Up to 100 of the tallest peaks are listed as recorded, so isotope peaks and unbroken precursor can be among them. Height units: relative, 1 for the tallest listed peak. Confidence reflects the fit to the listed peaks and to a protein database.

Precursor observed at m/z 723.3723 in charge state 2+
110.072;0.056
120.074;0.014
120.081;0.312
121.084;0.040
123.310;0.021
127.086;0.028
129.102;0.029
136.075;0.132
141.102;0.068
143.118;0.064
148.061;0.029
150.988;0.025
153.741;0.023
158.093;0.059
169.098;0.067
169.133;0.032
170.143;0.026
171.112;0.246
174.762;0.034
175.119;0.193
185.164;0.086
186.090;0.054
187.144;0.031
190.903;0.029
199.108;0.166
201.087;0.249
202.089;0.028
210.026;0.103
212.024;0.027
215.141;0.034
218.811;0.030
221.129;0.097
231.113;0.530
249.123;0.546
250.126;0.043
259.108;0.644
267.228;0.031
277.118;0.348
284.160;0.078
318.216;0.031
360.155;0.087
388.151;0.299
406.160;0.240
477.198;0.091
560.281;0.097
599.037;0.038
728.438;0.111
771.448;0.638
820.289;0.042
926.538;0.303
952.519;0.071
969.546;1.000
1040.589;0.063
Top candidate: EFEAPTPSLK[+43.0058]QR, probability 40%
Observed mass: 1444.730 Da
Assignments: [(969.546, "y8"), (259.108, "b2-H2O"), (771.448, "y6"), (249.123, "a2"), (277.118, "b2"), (120.081, "immonium F"), (388.151, "b3-H2O"), (201.087, "int EA"), (171.112, "int PT-CO"), (406.160, "b3"), (175.119, "y1"), (199.108, "int PT"), (477.198, "b4"), (952.519, "y8-NH3"), (141.102, "int AP-CO"), (169.098, "int AP"), (1040.589, "y9"), (158.093, "y1-NH3"), (250.126, "a2 isotope"), (121.084, "immonium F isotope"), (202.089, "int EA isotope")]

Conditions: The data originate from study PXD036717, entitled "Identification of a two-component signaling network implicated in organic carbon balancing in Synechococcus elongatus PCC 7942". The origin of the sample is Synechococcus elongatus PCC 7942 = FACHB-805. Sample conditions: strain: PCC 7942; material: cells; genotype: sucrose export strain (CscB-SPS); extract: streptavidin-enriched biotinylated proteins; comparison: RpaA-APEX2 bait versus parent strain without fusion. Enzyme: trypsin. Instrument: Q Exactive. These are deconvoluted peaks, so an ion of higher charge, the precursor included, can appear at its 1+ m/z.